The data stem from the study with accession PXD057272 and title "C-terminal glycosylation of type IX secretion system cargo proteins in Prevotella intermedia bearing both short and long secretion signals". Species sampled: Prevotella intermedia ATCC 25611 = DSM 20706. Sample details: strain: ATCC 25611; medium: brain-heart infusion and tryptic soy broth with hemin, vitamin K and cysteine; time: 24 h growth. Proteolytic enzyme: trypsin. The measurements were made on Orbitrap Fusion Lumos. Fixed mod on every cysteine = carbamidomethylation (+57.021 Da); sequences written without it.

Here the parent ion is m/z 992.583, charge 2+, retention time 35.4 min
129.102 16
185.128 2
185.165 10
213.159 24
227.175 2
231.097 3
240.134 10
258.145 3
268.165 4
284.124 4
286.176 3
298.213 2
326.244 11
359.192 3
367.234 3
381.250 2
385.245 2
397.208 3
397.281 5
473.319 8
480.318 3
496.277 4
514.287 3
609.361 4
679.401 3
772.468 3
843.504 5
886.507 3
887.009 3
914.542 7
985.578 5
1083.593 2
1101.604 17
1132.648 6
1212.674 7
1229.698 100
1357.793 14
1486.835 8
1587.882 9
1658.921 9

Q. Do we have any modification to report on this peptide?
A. No modifications to list.

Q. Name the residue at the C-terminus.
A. K = lysine.

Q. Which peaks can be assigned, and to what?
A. y1-H2O 129.102, internal IA 185.128, a2 185.165, b2 213.159, internal LI 227.175, internal TE 231.097, internal EK-H2O 240.134, internal EK 258.145, internal IAT-H2O 268.165, internal IAT 286.176, internal LIA 298.213, b3 326.244, internal TEK 359.192, b4 397.281, y4 473.319, b5-H2O 480.318, b6-H2O 609.361, y13^2 679.401, y7 772.468, y8 843.504, y17^2 886.507, y17^2 M+1 887.009, y9 914.542, y10 985.578, y11 1132.648, y12 1229.698, y13 1357.793, y14 1486.835, y15 1587.882, y16 1658.921

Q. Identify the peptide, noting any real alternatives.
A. VLIATEKPFAAAAVEGIRK (confidence 99%)

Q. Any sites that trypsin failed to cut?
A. 1: after R18.